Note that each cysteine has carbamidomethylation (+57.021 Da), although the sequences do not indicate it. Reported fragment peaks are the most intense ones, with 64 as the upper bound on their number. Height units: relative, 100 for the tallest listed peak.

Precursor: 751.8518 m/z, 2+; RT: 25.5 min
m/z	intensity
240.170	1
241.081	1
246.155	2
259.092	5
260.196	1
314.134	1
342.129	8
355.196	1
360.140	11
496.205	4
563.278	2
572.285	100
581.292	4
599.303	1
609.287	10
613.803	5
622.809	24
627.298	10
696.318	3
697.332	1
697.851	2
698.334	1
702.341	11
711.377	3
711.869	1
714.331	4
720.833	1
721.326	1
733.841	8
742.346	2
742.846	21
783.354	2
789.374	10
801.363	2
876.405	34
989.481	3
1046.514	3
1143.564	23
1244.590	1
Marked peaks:
mz,ion
246.155,y2 +AR
702.341,y6
789.374,y7 +S
876.405,y8 +S
989.481,y9 +I
1046.514,y10 +G
1143.564,y11 +P
572.285,y11++
622.809,y12++ +T
259.092,b2 +EE
360.140,b3 +T
627.298,b6 +PGI
714.331,b7 +S
801.363,b8 +S
563.278,y11-H2O++
613.803,y12-H2O++
241.081,b2-H2O
342.129,b3-H2O
496.205,b5-H2O
609.287,b6-H2O
696.318,b7-H2O
783.354,b8-H2O
599.303,a6
742.846,precursor-H2O++
314.134,internal SPE
355.196,internal PGIS
Call: EETPGISSPETEAR
Confidence in the match: very high
Modifications: none
Elemental formula: C61H99N17O27
Calculated monoisotopic mass: 1501.6896 Da
Order taken from the database: P9-E12, A13-R14

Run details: Experimental condition: run type: standard. Fragmented using HCD. No biological sample was used; the peptides were synthesised.